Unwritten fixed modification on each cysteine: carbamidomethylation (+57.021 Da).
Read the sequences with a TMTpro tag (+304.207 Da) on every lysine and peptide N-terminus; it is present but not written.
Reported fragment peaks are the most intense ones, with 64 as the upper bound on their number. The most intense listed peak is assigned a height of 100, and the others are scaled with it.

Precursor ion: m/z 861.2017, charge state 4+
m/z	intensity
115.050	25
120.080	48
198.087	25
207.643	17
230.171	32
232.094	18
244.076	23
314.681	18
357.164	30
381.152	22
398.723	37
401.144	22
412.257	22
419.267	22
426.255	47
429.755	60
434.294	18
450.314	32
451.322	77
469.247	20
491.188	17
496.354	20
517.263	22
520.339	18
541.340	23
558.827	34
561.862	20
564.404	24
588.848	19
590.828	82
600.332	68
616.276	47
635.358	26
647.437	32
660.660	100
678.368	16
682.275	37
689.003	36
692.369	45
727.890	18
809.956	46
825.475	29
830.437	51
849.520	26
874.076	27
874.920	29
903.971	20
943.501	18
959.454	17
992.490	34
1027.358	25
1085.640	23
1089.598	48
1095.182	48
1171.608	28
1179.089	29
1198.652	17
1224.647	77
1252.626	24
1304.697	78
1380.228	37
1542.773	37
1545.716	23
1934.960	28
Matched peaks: y1 +K 451.322; y2 +I 564.404; y4 +CT 825.475; y6 +FI 1085.640; b2 +HV 541.340; b6²⁺ 426.255; b9 +LSM[Oxidation] 1198.652; b10²⁺ +A 635.358; b11²⁺ +N 692.369; b12²⁺ +A 727.890; b21²⁺ 1179.089; b22²⁺ +F 1252.626; y1-NH3 434.294; y3-H2O 647.437; b9-H2O²⁺ 590.828; b16-NH3²⁺ 903.971; F immonium 120.080
Best candidate: HVGPGVLSM[Oxidation]ANAGPNTNGSQFFICTIK
ID confidence: 0.90
Formula: C139[13C]14H243N37[15N]4O44S2; Calculated mass: 3440.7830 Da; Precursor mass error: -1.5 ppm; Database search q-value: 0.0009; Organism: Homo sapiens

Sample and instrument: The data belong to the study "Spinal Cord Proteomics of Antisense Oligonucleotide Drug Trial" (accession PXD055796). The analysed material came from Homo sapiens. Conditions of this sample: run type: fraction series; material: spinal cord tissue; extract: high-pH reversed-phase peptide fraction; fraction: 25. The peptides result from digestion with trypsin. Peptides were fragmented with HCD and the spectra were recorded on Orbitrap Astral.